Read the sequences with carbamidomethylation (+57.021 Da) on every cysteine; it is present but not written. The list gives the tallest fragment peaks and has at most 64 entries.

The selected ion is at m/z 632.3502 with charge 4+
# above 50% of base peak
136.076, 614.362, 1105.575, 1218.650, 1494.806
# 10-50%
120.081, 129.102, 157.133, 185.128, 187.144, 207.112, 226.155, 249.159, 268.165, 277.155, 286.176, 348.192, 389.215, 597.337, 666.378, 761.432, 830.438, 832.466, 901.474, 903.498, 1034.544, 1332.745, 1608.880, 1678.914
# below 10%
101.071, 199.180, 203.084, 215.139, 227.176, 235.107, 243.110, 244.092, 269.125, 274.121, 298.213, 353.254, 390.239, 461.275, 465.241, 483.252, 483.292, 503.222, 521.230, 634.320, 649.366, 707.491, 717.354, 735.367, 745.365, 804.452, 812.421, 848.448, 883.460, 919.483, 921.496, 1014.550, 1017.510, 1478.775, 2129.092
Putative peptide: ALTLGGTAYAIYLLAMAAFPKKQN
How sure: 0.99
PTMs: none
Chemical formula: C118H188N28O31S
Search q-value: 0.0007
Protein's organism: Mus musculus
Residues whose order the peaks leave open: A1-L2, L4-T7, F19-K21, K22-N24
Peak annotations:
m/z 101.071: Q immonium
m/z 120.081: F immonium
m/z 136.076: Y immonium
m/z 157.133: a(2)
m/z 185.128: b(2)
m/z 187.144: int. LT-CO
m/z 199.180: int. LL-CO
m/z 203.084: int. AM
m/z 207.112: int. AY-CO
m/z 215.139: int. LT
m/z 226.155: int. PK
m/z 227.176: int. LL
m/z 235.107: int. AY
m/z 243.110: y(2)-H2O
m/z 244.092: y(2)-NH3
m/z 249.159: int. IY-CO
m/z 268.165: b(3)-H2O
m/z 274.121: int. AMA
m/z 277.155: int. IY
m/z 286.176: b(3)
m/z 298.213: int. LLA
m/z 348.192: int. YAI
m/z 389.215: y(3)
m/z 390.239: int. IYL
m/z 461.275: int. AIYL
m/z 597.337: y(5)-NH3
m/z 614.362: b(7)
m/z 666.378: y(12)²⁺
m/z 761.432: y(6)
m/z 804.452: y(14)²⁺
m/z 830.438: b(9)-H2O
m/z 832.466: y(7)
m/z 848.448: b(9)
m/z 901.474: b(10)-H2O
m/z 903.498: y(8)
m/z 919.483: b(10)
m/z 921.496: y(16)²⁺
m/z 1014.550: b(11)-H2O
m/z 1017.510: y(9)-NH3
m/z 1034.544: y(9)
m/z 1105.575: y(10)
m/z 1218.650: y(11)
m/z 1494.806: y(13)
m/z 1678.914: y(15)

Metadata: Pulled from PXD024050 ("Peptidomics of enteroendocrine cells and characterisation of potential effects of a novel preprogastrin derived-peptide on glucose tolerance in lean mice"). Sampled organism(s): Mus musculus. There was no protease digestion in this experiment. Mass spectrometer used: Q Exactive.